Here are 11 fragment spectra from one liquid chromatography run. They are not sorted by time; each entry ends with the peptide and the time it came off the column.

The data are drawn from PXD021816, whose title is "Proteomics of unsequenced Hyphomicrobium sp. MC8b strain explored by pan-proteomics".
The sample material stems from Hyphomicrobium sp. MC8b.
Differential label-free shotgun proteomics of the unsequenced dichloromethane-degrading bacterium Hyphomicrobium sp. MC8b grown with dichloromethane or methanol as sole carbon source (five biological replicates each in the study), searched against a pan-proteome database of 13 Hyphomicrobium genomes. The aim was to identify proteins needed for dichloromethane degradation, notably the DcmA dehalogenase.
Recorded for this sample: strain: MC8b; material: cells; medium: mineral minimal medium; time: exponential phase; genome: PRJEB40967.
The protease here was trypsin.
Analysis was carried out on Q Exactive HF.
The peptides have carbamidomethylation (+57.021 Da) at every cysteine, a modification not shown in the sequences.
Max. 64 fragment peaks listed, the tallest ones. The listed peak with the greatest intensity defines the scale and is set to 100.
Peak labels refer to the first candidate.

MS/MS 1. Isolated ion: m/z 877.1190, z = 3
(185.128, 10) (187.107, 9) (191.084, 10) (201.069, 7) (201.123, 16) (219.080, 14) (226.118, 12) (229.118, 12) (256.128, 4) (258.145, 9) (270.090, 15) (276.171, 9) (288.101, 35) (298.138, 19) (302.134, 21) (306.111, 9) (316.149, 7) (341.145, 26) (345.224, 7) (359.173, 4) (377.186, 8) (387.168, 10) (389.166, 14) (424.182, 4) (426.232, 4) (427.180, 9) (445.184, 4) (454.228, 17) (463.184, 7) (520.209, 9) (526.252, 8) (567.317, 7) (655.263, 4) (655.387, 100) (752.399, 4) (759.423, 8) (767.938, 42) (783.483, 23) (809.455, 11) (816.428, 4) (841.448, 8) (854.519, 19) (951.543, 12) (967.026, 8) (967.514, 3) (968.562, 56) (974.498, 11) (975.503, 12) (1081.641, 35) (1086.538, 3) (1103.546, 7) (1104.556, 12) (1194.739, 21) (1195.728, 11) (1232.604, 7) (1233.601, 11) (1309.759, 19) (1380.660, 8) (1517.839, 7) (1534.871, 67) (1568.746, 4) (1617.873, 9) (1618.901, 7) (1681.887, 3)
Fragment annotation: int(SV) (187.107) | a2 (191.084) | b2-18 (201.069) | int(TV) (201.123) | b2 (219.080) | int(PQ) (226.118) | int(DI) (229.118) | b3-18 (288.101) | int(DTV-18) (298.138) | int(SVD) (302.134) | b3 (306.111) | int(DTV) (316.149) | int(PQD) (341.145) | y3 (345.224) | b4-18 (387.168) | int(SSVD) (389.166) | int(PQDL) (454.228) | int(DTVM(ox)) (463.184) | b5 (520.209) | int(PQDLI) (567.317) | y7 (655.387) | y15-17^2 (759.423) | y15^2 (767.938) | y8 (783.483) | y16-64^2 (809.455) | y16^2 (841.448) | y9 (854.519) | y10-17 (951.543) | y10 (968.562) | y11 (1081.641) | y12 (1194.739) | y13 (1309.759) | y15-17 (1517.839) | y15 (1534.871)
Interpretation: MSSVDIDTVM(ox)PQDLINAKPAAAAVR (secure)
Eluted at 70.5 min

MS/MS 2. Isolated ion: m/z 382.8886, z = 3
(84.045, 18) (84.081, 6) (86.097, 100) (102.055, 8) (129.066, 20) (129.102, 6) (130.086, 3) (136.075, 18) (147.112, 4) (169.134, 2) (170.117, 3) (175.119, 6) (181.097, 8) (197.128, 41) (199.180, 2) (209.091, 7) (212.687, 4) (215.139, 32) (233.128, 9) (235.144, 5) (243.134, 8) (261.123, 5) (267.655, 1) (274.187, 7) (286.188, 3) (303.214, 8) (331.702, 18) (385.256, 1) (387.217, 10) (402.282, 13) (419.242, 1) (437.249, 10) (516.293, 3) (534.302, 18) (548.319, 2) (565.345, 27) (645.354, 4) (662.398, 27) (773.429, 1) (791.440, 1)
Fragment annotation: immonium E-18 (84.045) | immonium K-17 (84.081) | immonium L/I (86.097) | a1 (102.055) | y1-18 (129.102) | y1-17 (130.086) | immonium Y (136.075) | y1 (147.112) | a2 (215.139) | int(PY-28) (233.128) | b2 (243.134) | int(PY) (261.123) | y2-17 (286.188) | y2 (303.214) | y5^2 (331.702) | y3-17 (385.256) | y6-18^2 (387.217) | y3 (402.282) | int(YVR) (419.242) | int(PYVR) (516.293) | y4-17 (548.319) | y4 (565.345) | y5 (662.398) | y6-18 (773.429) | y6 (791.440)
Interpretation: EIIEPYVRK (secure)
Eluted at 30.9 min

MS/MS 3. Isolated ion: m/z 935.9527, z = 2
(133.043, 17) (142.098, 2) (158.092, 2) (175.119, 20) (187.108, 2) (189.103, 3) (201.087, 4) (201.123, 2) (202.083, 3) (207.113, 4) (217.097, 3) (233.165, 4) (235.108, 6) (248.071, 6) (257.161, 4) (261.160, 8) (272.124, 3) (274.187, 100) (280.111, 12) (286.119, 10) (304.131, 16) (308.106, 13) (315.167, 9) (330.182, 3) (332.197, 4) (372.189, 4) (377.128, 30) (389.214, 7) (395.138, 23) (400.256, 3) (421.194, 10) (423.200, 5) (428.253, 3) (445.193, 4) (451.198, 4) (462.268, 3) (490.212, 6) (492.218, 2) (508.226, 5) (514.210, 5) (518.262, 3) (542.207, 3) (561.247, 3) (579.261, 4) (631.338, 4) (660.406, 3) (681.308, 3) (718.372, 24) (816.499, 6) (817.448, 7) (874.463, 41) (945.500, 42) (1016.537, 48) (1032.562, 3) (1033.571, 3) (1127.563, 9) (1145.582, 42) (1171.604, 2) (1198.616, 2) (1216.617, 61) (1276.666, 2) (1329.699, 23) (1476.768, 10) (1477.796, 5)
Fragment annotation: immonium C(cam) (133.043) | y1-17 (158.092) | y1 (175.119) | int(VS) (187.108) | int(AE) (201.087) | int(SI) (201.123) | a2 (207.113) | b2-18 (217.097) | int(FL-28) (233.165) | b2 (235.108) | int(SC) (248.071) | y2-17 (257.161) | int(FL) (261.160) | int(AEA) (272.124) | y2 (274.187) | int(CF-28) (280.111) | int(CF) (308.106) | int(AGVS) (315.167) | int(FLA) (332.197) | y3-17 (372.189) | b3-18 (377.128) | y3 (389.214) | b3 (395.138) | int(SIED) (445.193) | int(SCFL) (508.226) | a4 (514.210) | y4 (518.262) | b4 (542.207) | y5 (631.338) | y6 (718.372) | y7 (817.448) | y8 (874.463) | y9 (945.500) | y10 (1016.537) | y11-18 (1127.563) | y11 (1145.582) | y12-18 (1198.616) | y12 (1216.617) | y13 (1329.699) | y14 (1476.768)
Interpretation: FSCFLAEAAGVSIEDVR (secure)
Eluted at 81.0 min

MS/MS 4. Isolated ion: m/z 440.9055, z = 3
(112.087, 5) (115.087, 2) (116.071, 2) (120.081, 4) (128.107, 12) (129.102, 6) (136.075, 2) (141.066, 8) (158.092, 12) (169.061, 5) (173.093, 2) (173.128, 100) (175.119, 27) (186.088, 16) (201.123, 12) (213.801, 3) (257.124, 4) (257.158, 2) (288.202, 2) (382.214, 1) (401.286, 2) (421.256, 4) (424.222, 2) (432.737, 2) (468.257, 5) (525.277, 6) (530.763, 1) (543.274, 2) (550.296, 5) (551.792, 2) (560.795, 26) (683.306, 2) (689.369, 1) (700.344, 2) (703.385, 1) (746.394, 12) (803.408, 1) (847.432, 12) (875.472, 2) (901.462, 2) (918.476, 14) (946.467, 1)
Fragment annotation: immonium R-17 (112.087) | immonium F (120.081) | y1-17 (158.092) | int(AT) (173.093) | a2 (173.128) | y1 (175.119) | int(AN) (186.088) | b2 (201.123) | int(ANA) (257.124) | y2-17 (257.158) | y6^2 (382.214) | y3 (421.256) | y7-17^2 (424.222) | y7^2 (432.737) | y8^2 (468.257) | y9^2 (525.277) | y4 (550.296) | y10-18^2 (551.792) | y10^2 (560.795) | y5-17 (689.369) | y6-17 (746.394) | y8-17 (918.476)
Interpretation: SIANATGREFVR (secure)
Eluted at 28.2 min

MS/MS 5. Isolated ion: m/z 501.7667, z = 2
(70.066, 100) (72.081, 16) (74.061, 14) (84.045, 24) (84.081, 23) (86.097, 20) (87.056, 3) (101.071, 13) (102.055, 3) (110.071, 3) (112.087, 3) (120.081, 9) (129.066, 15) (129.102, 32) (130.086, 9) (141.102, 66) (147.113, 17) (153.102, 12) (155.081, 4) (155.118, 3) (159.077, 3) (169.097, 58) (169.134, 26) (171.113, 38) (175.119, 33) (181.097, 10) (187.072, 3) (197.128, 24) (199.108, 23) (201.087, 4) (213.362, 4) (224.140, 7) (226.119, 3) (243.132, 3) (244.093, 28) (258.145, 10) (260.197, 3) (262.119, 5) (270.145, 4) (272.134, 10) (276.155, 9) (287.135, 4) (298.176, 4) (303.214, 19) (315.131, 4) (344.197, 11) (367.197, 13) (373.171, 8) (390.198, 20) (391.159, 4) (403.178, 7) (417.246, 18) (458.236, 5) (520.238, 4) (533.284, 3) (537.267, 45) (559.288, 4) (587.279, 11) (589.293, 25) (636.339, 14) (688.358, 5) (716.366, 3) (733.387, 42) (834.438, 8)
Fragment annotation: immonium P (70.066) | immonium V (72.081) | immonium T (74.061) | immonium E-18 (84.045) | immonium K-17 (84.081) | immonium N (87.056) | immonium E (102.055) | immonium F (120.081) | y1-18 (129.102) | y1-17 (130.086) | a2 (141.102) | y1 (147.113) | b2 (169.097) | int(PV-28) (169.134) | int(PT-28) (171.113) | int(PT-18) (181.097) | int(PV) (197.128) | int(PT) (199.108) | int(NE) (244.093) | y2-18 (258.145) | int(FN) (262.119) | b3 (270.145) | y2 (276.155) | int(TPV) (298.176) | int(PVF) (344.197) | b4 (367.197) | y3-17 (373.171) | y3 (390.198) | int(FNE) (391.159) | int(PVFN) (458.236) | y4-17 (520.238) | y4 (537.267) | int(PVFNE) (587.279) | y5 (636.339) | y6-17 (716.366) | y6 (733.387) | y7 (834.438)
Interpretation: APTPVFNEK (secure)
Eluted at 29.7 min

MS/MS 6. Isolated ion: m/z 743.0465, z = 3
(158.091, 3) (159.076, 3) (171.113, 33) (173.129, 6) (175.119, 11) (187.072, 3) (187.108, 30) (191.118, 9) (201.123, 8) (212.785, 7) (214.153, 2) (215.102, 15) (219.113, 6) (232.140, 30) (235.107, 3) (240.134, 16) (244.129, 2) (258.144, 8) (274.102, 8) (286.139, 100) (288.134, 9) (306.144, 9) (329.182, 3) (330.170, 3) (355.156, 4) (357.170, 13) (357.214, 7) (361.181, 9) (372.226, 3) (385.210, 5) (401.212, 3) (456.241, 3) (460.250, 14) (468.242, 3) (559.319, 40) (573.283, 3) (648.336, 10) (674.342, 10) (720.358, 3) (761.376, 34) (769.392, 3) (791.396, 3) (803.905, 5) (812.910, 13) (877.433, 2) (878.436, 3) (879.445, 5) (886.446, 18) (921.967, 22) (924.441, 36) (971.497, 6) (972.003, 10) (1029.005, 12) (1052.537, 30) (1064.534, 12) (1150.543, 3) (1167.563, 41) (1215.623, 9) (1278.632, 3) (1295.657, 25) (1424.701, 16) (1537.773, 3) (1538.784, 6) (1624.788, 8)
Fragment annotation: y1-17 (158.091) | int(AD-28) (159.076) | b2 (171.113) | int(SL-28) (173.129) | y1 (175.119) | int(AD) (187.072) | int(DV-28) (187.108) | int(AF-28) (191.118) | int(SL) (201.123) | int(DV) (215.102) | int(AF) (219.113) | y2 (232.140) | int(FS) (235.107) | int(KD) (244.129) | a3 (258.144) | b3 (286.139) | int(AFS-18) (288.134) | int(AFS) (306.144) | a4 (357.214) | int(KDK) (372.226) | b4 (385.210) | b5 (456.241) | y4 (460.250) | y5 (559.319) | y11^2 (648.336) | y6 (674.342) | y7 (761.376) | y13^2 (769.392) | y14-18^2 (803.905) | y14^2 (812.910) | y15-18^2 (877.433) | y15^2 (886.446) | y16^2 (921.967) | y8 (924.441) | y17^2 (971.497) | y17^2 M+1 (972.003) | y18^2 (1029.005) | y9 (1052.537) | y19^2 (1064.534) | y10-17 (1150.543) | y10 (1167.563) | y11-17 (1278.632) | y11 (1295.657) | y12 (1424.701) | y13 (1537.773)
Interpretation: VADVAFSLEKDKYSDVIDGR (secure)
Eluted at 54.0 min

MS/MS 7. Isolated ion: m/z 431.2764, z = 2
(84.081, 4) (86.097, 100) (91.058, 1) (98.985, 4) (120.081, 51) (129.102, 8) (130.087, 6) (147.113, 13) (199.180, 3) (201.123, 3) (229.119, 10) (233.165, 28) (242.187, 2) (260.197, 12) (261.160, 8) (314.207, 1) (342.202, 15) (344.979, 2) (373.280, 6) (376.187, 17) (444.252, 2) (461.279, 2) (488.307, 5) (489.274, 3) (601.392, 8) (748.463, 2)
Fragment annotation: immonium K-17 (84.081) | immonium L/I (86.097) | immonium F (120.081) | y1-18 (129.102) | y1-17 (130.087) | y1 (147.113) | int(LD-28) (201.123) | int(LD) (229.119) | a2 (233.165) | y2-18 (242.187) | y2 (260.197) | b2 (261.160) | int(LDL) (342.202) | y3 (373.280) | int(FLD) (376.187) | a4 (461.279) | y4 (488.307) | b4 (489.274) | y5 (601.392) | y6 (748.463)
Interpretation: LFLDLLK (secure)
Eluted at 81.5 min

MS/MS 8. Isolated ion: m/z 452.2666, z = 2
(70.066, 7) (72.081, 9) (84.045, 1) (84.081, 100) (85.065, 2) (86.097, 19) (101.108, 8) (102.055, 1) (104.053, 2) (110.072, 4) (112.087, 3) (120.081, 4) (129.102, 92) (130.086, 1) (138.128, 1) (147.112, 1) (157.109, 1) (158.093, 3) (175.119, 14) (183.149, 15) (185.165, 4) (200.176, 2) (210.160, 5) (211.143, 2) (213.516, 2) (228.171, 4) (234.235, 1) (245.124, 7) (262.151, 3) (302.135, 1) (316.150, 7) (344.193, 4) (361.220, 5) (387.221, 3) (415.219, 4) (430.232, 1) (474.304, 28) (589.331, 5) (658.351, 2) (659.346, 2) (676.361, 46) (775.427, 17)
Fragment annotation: immonium V (72.081) | immonium K-17 (84.081) | immonium L/I (86.097) | a1 (101.108) | immonium R-17 (112.087) | y1-18 (157.109) | y1-17 (158.093) | y1 (175.119) | a2 (200.176) | b2-18 (210.160) | b2-17 (211.143) | b2 (228.171) | y2-17 (245.124) | y2 (262.151) | int(VSD) (302.135) | int(SDI) (316.150) | y3-17 (344.193) | y3 (361.220) | int(VSDI) (415.219) | b4 (430.232) | y4 (474.304) | y5 (589.331) | y6-18 (658.351) | y6 (676.361) | y7 (775.427)
Interpretation: KVSDIVSR (secure)
Eluted at 14.8 min

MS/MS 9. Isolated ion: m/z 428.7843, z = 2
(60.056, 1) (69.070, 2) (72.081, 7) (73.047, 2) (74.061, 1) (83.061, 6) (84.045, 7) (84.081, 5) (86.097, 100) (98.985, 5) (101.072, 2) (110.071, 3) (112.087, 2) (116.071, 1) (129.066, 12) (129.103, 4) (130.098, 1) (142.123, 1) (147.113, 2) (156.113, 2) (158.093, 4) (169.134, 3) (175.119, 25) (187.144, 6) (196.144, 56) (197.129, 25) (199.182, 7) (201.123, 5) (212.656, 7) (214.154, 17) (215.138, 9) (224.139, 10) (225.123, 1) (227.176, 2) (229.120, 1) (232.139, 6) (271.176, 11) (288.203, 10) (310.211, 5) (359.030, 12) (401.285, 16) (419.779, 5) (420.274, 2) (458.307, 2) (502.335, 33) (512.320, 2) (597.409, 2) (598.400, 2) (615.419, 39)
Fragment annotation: immonium T (74.061) | immonium Q-17 (84.045) | immonium L/I (86.097) | a1 (101.072) | immonium R-17 (112.087) | y1-17 (158.093) | y1 (175.119) | int(LT-28) (187.144) | int(LT-18) (197.129) | int(IL-28) (199.182) | a2 (214.154) | int(LT) (215.138) | b2-18 (224.139) | b2-17 (225.123) | int(IL) (227.176) | y2-17 (271.176) | y2 (288.203) | y3 (401.285) | precursor-18^2 (419.779) | precursor-17^2 (420.274) | y4 (502.335) | y5-18 (597.409) | y5 (615.419)
Interpretation: QILTILR (secure)
Eluted at 56.9 min

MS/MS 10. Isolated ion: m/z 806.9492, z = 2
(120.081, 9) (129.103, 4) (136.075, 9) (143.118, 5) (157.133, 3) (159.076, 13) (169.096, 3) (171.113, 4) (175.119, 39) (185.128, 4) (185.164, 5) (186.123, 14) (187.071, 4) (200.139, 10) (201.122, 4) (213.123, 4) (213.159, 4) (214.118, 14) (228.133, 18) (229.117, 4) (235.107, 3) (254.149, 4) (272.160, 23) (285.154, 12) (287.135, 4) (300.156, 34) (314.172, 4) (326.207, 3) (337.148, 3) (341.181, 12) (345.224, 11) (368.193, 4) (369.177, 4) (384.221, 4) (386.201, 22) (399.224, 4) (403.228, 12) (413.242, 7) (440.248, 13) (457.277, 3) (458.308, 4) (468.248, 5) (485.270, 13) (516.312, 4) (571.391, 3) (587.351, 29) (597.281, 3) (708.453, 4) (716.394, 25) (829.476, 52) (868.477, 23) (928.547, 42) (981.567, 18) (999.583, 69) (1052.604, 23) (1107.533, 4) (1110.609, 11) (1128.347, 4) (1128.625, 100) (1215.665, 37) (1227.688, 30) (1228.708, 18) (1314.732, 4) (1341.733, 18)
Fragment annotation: int(GL-28) (143.118) | int(AI-28) (157.133) | b2 (159.076) | int(GL) (171.113) | y1 (175.119) | int(AI) (185.128) | int(VL-28) (185.164) | int(NV-28) (186.123) | int(LN-28) (200.139) | int(VE-28) (201.122) | int(VL) (213.159) | int(NV) (214.118) | int(LN) (228.133) | int(VE) (229.117) | b3-18 (254.149) | b3 (272.160) | int(GLN) (285.154) | y2-17 (287.135) | int(VEA) (300.156) | int(LEA) (314.172) | b4-18 (368.193) | b4-17 (369.177) | int(GLNV) (384.221) | b4 (386.201) | int(VEAV) (399.224) | y3 (403.228) | a5 (457.277) | b5-17 (468.248) | b5 (485.270) | y4 (516.312) | y5 (587.351) | b6-17 (597.281) | y6 (716.394) | y7 (829.476) | y8 (928.547) | y9-18 (981.567) | y9 (999.583) | y10-18 (1110.609) | y10 (1128.625) | y11 (1227.688) | y12 (1341.733)
Interpretation: TGLNVEAVLEAIVER (secure)
Eluted at 88.9 min

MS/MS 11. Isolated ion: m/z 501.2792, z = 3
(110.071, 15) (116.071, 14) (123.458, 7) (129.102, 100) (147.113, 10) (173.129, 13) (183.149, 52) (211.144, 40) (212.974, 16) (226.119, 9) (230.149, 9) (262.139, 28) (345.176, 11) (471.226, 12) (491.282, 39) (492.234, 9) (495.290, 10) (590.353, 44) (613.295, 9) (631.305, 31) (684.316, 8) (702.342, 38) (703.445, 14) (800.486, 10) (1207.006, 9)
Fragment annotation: y1-18 (129.102) | y1 (147.113) | int(GAP) (226.119) | y2 (262.139) | int(TKD) (345.176) | y4 (491.282) | y5 (590.353) | b7-18 (613.295) | b7 (631.305) | b8 (702.342) | y7 (800.486)
Interpretation: KGETGTGAPLVTKDK (secure)
Eluted at 11.1 min